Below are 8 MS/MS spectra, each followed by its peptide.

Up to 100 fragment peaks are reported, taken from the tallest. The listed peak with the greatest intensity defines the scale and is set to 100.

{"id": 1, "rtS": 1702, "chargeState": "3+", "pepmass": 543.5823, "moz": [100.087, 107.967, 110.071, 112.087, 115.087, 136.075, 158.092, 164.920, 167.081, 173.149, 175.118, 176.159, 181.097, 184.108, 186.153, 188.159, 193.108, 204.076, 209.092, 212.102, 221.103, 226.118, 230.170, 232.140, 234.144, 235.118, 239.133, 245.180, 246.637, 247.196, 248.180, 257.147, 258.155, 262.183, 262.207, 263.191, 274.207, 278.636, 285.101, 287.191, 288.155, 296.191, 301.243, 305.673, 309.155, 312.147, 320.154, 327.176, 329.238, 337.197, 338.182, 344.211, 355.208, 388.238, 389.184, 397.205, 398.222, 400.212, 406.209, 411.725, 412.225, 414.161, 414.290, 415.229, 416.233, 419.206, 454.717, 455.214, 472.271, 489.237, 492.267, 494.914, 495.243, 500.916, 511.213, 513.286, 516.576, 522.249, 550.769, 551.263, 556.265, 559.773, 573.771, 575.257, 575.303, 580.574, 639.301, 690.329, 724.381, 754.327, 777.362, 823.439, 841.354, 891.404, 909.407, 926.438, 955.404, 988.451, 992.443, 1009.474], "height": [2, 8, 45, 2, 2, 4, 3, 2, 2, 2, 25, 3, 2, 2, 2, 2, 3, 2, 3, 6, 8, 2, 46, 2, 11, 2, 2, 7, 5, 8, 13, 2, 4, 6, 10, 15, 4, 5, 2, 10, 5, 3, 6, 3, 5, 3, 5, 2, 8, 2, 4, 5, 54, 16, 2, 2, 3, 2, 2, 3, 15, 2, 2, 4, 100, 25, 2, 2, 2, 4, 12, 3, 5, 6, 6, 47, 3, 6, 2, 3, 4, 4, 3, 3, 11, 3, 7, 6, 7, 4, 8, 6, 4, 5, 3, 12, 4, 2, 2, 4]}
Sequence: [+229.1629]-GEPPNSDM[+15.9949]HPM[+15.9949]R, 0.99
PTMs: a TMT 6/10/11-plex tag on the N-terminus, oxidation on M8 and oxidation on M11 | Precursor neutral mass: 1627.725 Da
Marked peaks:
  110.071 imm H
  112.087 imm R-NH3
  158.092 y1-NH3
  175.118 y1
  230.170 cleaved tag
  246.637 y4-CH4SO²⁺
  258.155 y2-CH4SO
  278.636 y4²⁺
  287.191 b1
  309.155 internal PPN
  355.208 y3-CH4SO
  388.238 a2
  398.222 b2-H2O
  414.161 internal PNSD
  416.233 b2
  419.206 y3
  492.267 y4-CH4SO
  511.213 internal PPNSD
  513.286 b3
  522.249 precursor-CH4SO³⁺
  556.265 y4
  639.301 y5-CH4SO
  724.381 b5
  754.327 y6-CH4SO
  841.354 y7-CH4SO
  909.407 b7-NH3
  926.438 b7
  955.404 y8-CH4SO
  1009.474 b8-CH4SO

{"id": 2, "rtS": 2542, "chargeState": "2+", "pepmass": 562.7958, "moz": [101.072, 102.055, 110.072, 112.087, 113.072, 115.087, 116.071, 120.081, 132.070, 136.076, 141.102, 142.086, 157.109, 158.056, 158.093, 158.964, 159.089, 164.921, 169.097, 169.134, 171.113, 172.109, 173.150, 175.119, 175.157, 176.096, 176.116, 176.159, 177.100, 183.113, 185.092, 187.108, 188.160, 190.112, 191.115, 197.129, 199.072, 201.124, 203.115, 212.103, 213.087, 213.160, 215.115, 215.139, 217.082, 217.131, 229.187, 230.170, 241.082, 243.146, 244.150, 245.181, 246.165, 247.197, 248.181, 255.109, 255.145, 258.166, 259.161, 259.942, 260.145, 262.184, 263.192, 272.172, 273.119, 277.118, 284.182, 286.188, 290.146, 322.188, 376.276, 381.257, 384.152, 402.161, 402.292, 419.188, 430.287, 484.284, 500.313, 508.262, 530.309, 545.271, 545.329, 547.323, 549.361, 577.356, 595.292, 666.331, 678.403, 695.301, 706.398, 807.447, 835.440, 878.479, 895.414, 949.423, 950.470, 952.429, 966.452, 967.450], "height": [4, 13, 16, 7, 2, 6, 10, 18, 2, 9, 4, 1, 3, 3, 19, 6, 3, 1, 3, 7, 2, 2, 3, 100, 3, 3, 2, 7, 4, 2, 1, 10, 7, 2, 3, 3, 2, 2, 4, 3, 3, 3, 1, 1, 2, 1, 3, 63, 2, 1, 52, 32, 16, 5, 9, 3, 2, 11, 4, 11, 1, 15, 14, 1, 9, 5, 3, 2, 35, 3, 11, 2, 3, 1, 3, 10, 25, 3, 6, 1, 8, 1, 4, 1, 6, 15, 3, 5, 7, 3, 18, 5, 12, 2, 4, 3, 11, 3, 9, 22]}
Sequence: [+229.1629]-LSFEEDR, 0.90
PTMs: a TMT 6/10/11-plex tag on the N-terminus | Precursor neutral mass: 1123.577 Da
Marked peaks:
  102.055 imm E
  112.087 imm R-NH3
  120.081 imm F
  157.109 y1-H2O
  158.093 y1-NH3
  175.119 y1
  230.170 cleaved tag
  273.119 y2-NH3
  290.146 y2
  402.161 y3-NH3
  402.292 a2
  419.188 y3
  430.287 b2
  549.361 a3
  577.356 b3
  678.403 a4
  695.301 y5
  706.398 b4
  807.447 a5
  835.440 b5
  950.470 b6

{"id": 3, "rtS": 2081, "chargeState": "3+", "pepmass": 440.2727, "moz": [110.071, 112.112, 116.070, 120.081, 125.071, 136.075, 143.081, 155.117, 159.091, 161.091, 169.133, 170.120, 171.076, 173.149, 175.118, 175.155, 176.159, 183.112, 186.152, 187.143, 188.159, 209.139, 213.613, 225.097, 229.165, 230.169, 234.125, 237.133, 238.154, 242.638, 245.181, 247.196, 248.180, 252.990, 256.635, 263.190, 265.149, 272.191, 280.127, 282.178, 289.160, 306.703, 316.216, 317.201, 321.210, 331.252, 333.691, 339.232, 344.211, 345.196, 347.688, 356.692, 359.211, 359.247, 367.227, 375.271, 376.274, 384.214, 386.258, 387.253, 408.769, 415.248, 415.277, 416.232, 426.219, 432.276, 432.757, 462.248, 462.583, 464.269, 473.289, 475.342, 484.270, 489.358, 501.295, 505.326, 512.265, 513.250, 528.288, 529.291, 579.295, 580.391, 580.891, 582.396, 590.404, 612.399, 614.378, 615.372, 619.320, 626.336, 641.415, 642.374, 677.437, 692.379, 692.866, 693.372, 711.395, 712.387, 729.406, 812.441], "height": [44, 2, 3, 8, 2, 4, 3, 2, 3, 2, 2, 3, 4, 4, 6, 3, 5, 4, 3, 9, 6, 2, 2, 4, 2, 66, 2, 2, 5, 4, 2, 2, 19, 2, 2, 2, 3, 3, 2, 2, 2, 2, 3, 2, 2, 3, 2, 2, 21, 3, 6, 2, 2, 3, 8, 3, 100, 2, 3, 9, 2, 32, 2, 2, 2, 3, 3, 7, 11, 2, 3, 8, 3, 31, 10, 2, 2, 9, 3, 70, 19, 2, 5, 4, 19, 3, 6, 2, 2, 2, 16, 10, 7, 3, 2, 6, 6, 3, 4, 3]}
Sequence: [+229.1629]-NANLSTIK[+229.1629], 0.99
PTMs: a TMT 6/10/11-plex tag on the N-terminus and a TMT 6/10/11-plex tag on K8 | Precursor neutral mass: 1317.796 Da
Marked peaks:
  230.169 cleaved tag
  245.181 y2²⁺
  316.216 a1
  344.211 b1
  359.247 y1-NH3
  376.274 y1
  387.253 a2
  415.248 b2
  489.358 y2
  501.295 a3
  512.265 b3-NH3
  529.291 b3
  590.404 y3
  614.378 a4
  642.374 b4
  677.437 y4
  711.395 b5-H2O
  729.406 b5
  812.441 b6-H2O

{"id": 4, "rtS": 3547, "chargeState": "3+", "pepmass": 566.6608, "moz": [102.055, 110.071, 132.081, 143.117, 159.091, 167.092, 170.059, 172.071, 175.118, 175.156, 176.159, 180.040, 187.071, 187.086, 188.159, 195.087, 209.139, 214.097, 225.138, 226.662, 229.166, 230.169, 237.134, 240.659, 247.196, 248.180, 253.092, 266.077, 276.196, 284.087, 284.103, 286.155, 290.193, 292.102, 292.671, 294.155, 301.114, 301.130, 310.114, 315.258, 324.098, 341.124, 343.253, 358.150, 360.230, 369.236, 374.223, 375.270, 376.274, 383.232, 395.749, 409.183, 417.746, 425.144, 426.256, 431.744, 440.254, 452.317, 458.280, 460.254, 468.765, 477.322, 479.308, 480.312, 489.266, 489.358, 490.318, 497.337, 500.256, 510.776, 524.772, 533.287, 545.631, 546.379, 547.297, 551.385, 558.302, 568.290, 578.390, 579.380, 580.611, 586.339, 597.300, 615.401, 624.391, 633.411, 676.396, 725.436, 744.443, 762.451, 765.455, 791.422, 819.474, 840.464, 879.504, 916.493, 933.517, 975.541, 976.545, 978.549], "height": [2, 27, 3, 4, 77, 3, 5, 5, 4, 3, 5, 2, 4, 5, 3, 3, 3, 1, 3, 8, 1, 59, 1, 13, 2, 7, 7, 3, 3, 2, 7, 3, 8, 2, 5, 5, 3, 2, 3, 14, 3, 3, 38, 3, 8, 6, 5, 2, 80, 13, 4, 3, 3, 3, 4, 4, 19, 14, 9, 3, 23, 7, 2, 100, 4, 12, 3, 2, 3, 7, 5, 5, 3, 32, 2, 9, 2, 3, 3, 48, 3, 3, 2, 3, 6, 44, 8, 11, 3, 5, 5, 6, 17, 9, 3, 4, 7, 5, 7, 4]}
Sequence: [+229.1629]-IHVWNGESGIK[+229.1629], 0.99
PTMs: a TMT 6/10/11-plex tag on the N-terminus and a TMT 6/10/11-plex tag on K11 | Precursor neutral mass: 1696.961 Da
Marked peaks:
  102.055 imm E
  110.071 imm H
  159.091 imm W
  172.071 internal NG
  187.071 internal GE
  209.139 internal HV-CO
  230.169 cleaved tag
  237.134 internal HV
  240.659 b2²⁺
  286.155 internal VW
  290.193 b3²⁺
  301.114 internal NGE
  301.130 internal WN
  315.258 a1
  343.253 b1
  358.150 internal WNG
  376.274 y1
  383.232 b4²⁺
  431.744 b5-NH3²⁺
  440.254 b5²⁺
  452.317 a2
  460.254 b6-NH3²⁺
  468.765 b6²⁺
  480.312 b2
  489.358 y2
  524.772 b7-NH3²⁺
  533.287 b7²⁺
  546.379 y3
  551.385 a3
  568.290 b8-NH3²⁺
  579.380 b3
  615.401 y4-H2O
  633.411 y4
  744.443 y5-H2O
  762.451 y5
  765.455 b4
  819.474 y6
  879.504 b5
  916.493 y7-NH3
  933.517 y7

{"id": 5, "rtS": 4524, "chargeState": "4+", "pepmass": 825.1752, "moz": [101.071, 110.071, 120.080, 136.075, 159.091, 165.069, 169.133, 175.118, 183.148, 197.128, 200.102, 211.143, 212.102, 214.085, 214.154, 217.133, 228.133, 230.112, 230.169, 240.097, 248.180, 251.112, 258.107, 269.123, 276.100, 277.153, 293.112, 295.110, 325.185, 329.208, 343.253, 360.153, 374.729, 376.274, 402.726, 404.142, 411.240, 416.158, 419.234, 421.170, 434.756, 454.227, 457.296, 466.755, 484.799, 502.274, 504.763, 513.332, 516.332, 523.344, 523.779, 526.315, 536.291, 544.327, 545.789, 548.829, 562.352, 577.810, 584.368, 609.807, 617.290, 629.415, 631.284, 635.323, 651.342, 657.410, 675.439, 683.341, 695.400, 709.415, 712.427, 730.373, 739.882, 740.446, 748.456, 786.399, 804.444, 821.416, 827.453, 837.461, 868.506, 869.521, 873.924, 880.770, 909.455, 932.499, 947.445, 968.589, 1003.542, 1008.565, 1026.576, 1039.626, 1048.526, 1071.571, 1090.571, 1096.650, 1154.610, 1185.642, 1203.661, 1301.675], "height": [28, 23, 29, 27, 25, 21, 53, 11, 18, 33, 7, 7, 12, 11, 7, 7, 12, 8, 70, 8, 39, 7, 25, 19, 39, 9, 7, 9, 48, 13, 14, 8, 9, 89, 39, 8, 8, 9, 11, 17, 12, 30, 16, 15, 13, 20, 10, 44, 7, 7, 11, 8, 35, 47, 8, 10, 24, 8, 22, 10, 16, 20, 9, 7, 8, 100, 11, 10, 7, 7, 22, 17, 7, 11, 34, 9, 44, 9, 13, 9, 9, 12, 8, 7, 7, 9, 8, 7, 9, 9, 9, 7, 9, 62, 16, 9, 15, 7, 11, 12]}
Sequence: [+229.1629]-LNSIM[+15.9949]QASLPVQEYLFM[+15.9949]PFDQAHK[+229.1629], 0.99
PTMs: a TMT 6/10/11-plex tag on the N-terminus, oxidation on M5, oxidation on M17 and a TMT 6/10/11-plex tag on K24 | Precursor neutral mass: 3296.672 Da
Marked peaks:
  101.071 imm Q
  110.071 imm H
  120.080 imm F
  136.075 imm Y
  230.169 cleaved tag
  325.185 internal PVQ
  343.253 b1
  360.153 internal PFD
  376.274 y1
  421.170 internal QEY
  454.227 internal PVQE
  457.296 b2
  513.332 y2
  516.332 a3
  526.315 b3-H2O
  536.291 y7²⁺
  544.327 b3
  577.810 y8-CH4SO²⁺
  584.368 y3
  609.807 y8²⁺
  617.290 internal PVQEY
  629.415 a4
  651.342 y9-CH4SO²⁺
  657.410 b4
  683.341 y9²⁺
  695.400 y4-NH3
  712.427 y4
  730.373 internal PVQEYL
  739.882 y10²⁺
  740.446 b5-CH4SO
  804.444 b5
  821.416 y11²⁺
  827.453 y5
  868.506 b6-CH4SO
  932.499 b6
  1003.542 b7
  1026.576 b8-CH4SO
  1071.571 y7
  1090.571 b8
  1154.610 y8-CH4SO
  1185.642 b9-H2O
  1203.661 b9
  1301.675 y9-CH4SO

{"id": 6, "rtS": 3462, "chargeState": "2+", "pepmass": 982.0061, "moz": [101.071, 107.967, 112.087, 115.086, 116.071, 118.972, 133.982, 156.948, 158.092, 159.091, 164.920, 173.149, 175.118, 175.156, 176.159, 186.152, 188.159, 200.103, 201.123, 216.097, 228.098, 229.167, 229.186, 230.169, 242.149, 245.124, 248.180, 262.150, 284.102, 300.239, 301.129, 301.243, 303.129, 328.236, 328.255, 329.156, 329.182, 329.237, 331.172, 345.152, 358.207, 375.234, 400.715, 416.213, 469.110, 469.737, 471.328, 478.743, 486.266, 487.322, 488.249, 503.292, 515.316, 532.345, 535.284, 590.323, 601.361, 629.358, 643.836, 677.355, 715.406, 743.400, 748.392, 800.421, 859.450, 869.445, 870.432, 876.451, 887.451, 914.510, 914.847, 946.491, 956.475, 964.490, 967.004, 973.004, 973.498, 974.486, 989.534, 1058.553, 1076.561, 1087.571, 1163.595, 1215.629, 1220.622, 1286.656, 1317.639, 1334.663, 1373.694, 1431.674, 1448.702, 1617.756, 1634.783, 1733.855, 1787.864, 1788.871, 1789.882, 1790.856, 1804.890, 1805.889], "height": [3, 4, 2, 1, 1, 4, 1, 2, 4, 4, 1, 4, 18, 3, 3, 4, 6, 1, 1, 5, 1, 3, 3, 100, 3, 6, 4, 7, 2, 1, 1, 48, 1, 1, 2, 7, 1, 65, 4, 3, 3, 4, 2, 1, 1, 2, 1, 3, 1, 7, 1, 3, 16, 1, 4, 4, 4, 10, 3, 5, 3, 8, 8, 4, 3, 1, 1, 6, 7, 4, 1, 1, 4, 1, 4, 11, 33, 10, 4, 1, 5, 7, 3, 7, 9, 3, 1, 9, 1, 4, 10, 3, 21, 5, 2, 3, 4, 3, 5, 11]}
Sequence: [+229.1629]-VWNNGSSLQASSQLSR, 0.99
PTMs: a TMT 6/10/11-plex tag on the N-terminus | Precursor neutral mass: 1961.998 Da
Marked peaks:
  101.071 imm Q
  112.087 imm R-NH3
  158.092 y1-NH3
  159.091 imm W
  175.118 y1
  200.103 internal QA
  201.123 internal SL
  216.097 internal SQ
  230.169 cleaved tag
  242.149 internal LQ
  245.124 y2-NH3
  262.150 y2
  301.129 internal WN
  301.243 a1
  303.129 internal SSQ
  329.182 internal SLQ
  329.237 b1
  358.207 y3-NH3
  375.234 y3
  416.213 internal SSLQ
  486.266 y4-NH3
  487.322 a2
  503.292 y4
  515.316 b2
  590.323 y5
  601.361 a3
  629.358 b3
  677.355 y6
  715.406 a4
  743.400 b4
  748.392 y7
  800.421 b5
  869.445 b6-H2O
  870.432 b6-NH3
  876.451 y8
  887.451 b6
  946.491 a7
  956.475 b7-H2O
  973.004 precursor-H2O²⁺
  973.498 precursor-NH3²⁺
  974.486 b7
  989.534 y9
  1058.553 y10-H2O
  1076.561 y10
  1087.571 b8
  1163.595 y11
  1215.629 b9
  1220.622 y12
  1286.656 b10
  1317.639 y13-NH3
  1334.663 y13
  1373.694 b11
  1431.674 y14-NH3
  1448.702 y14
  1617.756 y15-NH3
  1634.783 y15

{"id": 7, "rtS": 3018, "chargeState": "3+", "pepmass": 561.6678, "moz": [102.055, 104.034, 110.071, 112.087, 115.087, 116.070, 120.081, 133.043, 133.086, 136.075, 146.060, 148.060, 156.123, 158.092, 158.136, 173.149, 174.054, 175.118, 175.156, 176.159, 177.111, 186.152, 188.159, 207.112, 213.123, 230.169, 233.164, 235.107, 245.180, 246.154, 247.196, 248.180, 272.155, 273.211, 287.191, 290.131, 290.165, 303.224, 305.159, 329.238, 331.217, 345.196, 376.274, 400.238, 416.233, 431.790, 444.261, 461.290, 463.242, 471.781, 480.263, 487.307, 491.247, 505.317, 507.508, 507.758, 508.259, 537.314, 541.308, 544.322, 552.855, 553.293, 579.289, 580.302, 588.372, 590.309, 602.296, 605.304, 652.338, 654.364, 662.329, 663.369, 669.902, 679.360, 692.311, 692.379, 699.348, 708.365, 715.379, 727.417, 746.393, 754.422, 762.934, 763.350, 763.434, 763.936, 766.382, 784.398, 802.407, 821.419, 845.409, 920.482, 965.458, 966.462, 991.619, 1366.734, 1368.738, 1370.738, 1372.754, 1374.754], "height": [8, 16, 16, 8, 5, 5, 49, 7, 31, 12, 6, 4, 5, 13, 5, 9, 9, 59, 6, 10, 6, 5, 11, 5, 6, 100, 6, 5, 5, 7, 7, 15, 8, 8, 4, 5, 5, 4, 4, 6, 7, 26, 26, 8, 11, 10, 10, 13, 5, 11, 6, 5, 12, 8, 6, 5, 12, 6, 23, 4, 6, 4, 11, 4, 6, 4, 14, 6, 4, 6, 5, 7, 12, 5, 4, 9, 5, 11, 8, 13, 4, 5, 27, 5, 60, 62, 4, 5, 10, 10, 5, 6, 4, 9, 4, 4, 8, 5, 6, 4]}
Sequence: [+229.1629]-DYAIEK[+229.1629]EK[+229.1629], 0.99
PTMs: a TMT 6/10/11-plex tag on the N-terminus, a TMT 6/10/11-plex tag on K6 and a TMT 6/10/11-plex tag on K8 | Precursor neutral mass: 1681.982 Da
Marked peaks:
  102.055 imm E
  136.075 imm Y
  230.169 cleaved tag
  345.196 b1
  376.274 y1
  431.790 y3²⁺
  480.263 a2
  487.307 y2-H2O
  505.317 y2
  508.259 b2
  552.855 y5²⁺
  588.372 y6²⁺
  654.364 b7²⁺
  669.902 y7²⁺
  692.379 b4
  821.419 b5
  991.619 y4

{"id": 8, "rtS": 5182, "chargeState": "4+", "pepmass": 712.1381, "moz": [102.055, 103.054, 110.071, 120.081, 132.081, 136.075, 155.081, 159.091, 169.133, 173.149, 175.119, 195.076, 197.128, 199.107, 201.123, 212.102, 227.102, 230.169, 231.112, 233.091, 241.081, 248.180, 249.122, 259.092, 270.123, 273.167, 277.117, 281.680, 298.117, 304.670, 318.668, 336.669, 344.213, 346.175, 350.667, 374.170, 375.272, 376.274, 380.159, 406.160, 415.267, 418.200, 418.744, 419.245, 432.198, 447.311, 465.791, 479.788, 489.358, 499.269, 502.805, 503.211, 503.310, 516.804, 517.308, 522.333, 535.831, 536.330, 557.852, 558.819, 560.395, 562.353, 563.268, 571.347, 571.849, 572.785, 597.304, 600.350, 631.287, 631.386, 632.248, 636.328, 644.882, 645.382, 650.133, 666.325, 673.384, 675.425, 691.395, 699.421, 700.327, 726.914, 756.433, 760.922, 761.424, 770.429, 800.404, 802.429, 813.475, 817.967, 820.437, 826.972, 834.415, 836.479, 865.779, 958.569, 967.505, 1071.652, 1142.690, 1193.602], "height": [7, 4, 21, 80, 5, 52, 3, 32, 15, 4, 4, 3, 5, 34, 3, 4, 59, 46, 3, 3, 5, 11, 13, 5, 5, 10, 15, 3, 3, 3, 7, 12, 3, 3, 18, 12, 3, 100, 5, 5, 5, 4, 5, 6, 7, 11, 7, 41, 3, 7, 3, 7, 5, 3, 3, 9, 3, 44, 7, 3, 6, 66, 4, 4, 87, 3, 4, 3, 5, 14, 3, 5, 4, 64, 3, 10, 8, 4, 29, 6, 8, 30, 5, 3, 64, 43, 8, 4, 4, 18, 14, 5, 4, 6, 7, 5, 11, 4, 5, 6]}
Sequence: [+229.1629]-NK[+229.1629]QEIAFYSLPEFEEWK[+229.1629], 0.99
PTMs: a TMT 6/10/11-plex tag on the N-terminus, a TMT 6/10/11-plex tag on K2 and a TMT 6/10/11-plex tag on K17 | Precursor neutral mass: 2844.523 Da
Marked peaks:
  102.055 imm E
  120.081 imm F
  136.075 imm Y
  159.091 imm W
  199.107 internal PE-CO
  201.123 internal SL
  227.102 internal PE
  230.169 cleaved tag
  241.081 internal EE-H2O
  249.122 internal EF-CO
  259.092 internal EE
  273.167 y2-NH3²⁺
  277.117 internal EF
  281.680 y2²⁺
  344.213 b1
  374.170 internal PEF
  376.274 y1
  406.160 internal EFE
  415.267 b3²⁺
  479.788 b4²⁺
  503.211 internal PEFE
  536.330 b5²⁺
  562.353 y2
  571.849 b6²⁺
  597.304 y7²⁺
  645.382 b7²⁺
  673.384 y3-H2O
  691.395 y3
  726.914 b8²⁺
  761.424 b9-H2O²⁺
  770.429 b9²⁺
  802.429 y4-H2O
  817.967 b10-H2O²⁺
  820.437 y4
  826.972 b10²⁺
  958.569 b4
  967.505 y5
  1071.652 b5
  1142.690 b6
  1193.602 y7

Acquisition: The biological source of the sample is Mus musculus. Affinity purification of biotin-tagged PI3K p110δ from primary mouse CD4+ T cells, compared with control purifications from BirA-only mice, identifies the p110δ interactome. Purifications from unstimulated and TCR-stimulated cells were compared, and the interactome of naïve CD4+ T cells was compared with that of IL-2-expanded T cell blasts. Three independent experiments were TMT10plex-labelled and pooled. Sample conditions: material: CD4+ T cell blasts; extract: streptavidin affinity purification; mixed: p110δ-AviTag vs control pull-down, unstimulated vs TCR-stimulated. Protease for the digest: trypsin. These are HCD spectra acquired on Q Exactive Plus.